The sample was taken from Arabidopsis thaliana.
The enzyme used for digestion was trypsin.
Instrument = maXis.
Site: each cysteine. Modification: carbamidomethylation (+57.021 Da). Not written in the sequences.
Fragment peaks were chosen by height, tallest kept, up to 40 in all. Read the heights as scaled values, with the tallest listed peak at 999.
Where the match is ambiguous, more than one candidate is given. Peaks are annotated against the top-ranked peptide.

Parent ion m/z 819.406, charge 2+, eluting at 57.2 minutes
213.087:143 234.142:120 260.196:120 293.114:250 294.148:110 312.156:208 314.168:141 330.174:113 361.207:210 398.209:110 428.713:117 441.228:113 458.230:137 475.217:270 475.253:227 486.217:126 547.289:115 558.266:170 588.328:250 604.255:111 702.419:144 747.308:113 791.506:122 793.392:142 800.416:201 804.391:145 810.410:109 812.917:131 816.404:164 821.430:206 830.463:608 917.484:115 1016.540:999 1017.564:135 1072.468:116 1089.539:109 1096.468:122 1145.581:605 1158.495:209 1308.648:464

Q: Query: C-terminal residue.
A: Lysine (K).

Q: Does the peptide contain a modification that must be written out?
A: No modifications to list.

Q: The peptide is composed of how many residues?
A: Number of residues: 13.

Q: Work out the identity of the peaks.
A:
m/z 361.207: y(3)
m/z 475.253: y(4)
m/z 588.328: y(5)
m/z 830.463: y(7)
m/z 1016.540: y(8)
m/z 1145.581: y(9)
m/z 1308.648: y(10)
m/z 458.230: y(4)-NH3
m/z 213.087: b(2)-H2O
m/z 312.156: b(3)-H2O
m/z 475.217: b(4)-H2O
m/z 604.255: b(5)-H2O
m/z 810.410: precursor-H2O^2+
m/z 293.114: int(YE)

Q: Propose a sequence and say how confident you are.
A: ETVYEWELLNDVK
Probability: 0.99